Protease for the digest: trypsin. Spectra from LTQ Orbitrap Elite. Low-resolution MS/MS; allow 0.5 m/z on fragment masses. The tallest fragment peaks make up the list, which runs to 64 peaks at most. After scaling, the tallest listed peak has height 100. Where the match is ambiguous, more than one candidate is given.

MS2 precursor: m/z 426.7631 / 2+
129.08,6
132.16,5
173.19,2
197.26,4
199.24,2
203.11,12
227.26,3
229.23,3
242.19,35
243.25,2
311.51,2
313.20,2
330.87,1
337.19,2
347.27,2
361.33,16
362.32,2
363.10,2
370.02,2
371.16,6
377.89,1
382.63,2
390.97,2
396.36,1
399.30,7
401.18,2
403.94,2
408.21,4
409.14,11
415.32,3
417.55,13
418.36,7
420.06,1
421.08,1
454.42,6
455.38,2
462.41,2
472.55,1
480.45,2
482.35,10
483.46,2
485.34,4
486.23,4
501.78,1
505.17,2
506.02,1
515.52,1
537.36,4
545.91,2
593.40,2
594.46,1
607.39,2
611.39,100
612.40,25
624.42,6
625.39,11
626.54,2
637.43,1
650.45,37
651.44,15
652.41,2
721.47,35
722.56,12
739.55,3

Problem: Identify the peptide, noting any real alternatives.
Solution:
- LKPDPVAL, 95%

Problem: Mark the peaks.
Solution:
- 132.16: y1
- 203.11: y2
- 242.19: b2
- 361.33: b7 2+ or y7-H2O 2+
- 399.30: y4
- 454.42: b4
- 455.38: b4 isotope
- 611.39: y6
- 612.40: y6 isotope
- 650.45: b6
- 651.44: b6 isotope
- 721.47: b7
- 722.56: b7 isotope
- 739.55: y7